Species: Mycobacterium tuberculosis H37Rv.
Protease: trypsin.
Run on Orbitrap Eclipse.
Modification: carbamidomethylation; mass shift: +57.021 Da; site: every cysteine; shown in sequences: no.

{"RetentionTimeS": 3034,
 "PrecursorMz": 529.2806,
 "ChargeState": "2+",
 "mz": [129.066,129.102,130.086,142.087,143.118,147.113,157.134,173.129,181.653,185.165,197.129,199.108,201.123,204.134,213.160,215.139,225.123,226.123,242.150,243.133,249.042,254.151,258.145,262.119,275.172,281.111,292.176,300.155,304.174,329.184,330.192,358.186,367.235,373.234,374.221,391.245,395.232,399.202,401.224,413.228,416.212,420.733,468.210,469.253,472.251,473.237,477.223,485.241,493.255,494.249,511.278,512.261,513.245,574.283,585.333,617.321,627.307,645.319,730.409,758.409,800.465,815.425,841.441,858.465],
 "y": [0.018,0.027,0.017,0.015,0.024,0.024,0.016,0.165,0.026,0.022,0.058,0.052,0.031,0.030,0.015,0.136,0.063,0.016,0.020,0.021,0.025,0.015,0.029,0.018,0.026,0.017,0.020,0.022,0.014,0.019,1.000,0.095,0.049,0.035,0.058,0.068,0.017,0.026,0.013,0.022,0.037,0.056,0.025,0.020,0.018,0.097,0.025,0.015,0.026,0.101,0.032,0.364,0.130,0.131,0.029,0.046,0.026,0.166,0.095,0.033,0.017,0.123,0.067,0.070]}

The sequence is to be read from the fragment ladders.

The precursor sits at m/z 529.2806 with charge 2+, so the neutral mass is 1056.547 Da.

Start at 19.018 (water plus a proton) and follow the y series from the C-terminus:
y1 147.113: +128.095 = K
y2 204.134: +57.021 = G
y4 416.212: +212.078 = a gap, perhaps D + P
y5 473.237: +57.025 = G
y6 574.283: +101.046 = T
y7 645.319: +71.036 = A
y8 758.409: +113.090 = L/I
y9 815.425: +57.016 = G
Beyond the last y ion, up to the whole peptide (MH+): 242.13 = a gap, perhaps E + L/I, or K + N

b-ion series, N-terminus onward, starting at 1.007 (a proton):
b2 243.133: +242.126 = a gap, perhaps E + L/I, or K + N
b3 300.155: +57.022 = G
b? 585.333: +285.178 = an unassigned stretch

Partial sequence: [242.126]GLATG[212.078]GK. L = Leu or Ile.

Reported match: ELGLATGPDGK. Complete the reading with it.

EL accounts for the 242.126 gap (calc. 242.127).
PD accounts for the 212.078 gap (calc. 212.080).
The whole peptide comes to 1056.545 Da, against 1056.547 measured.

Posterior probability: 0.99
Annotated peaks:
y7 645.319
a2 215.139
y6 574.283
y9 815.425
y5 473.237
b2-H2O 225.123
y4 416.212
y8 758.409
y2 204.134
b6 585.333
y1-H2O 129.102
y7-H2O 627.307
y1 147.113
b3 300.155
b2 243.133
internal-GLA 242.150
y1-NH3 130.086
b4-H2O 395.232
Another precursor seems to contribute: SLQLNEVQK (2+, m/z 529.80): b2 201.123, y2 275.172, b3 329.184, y5 617.321, y6 730.409, y7 858.465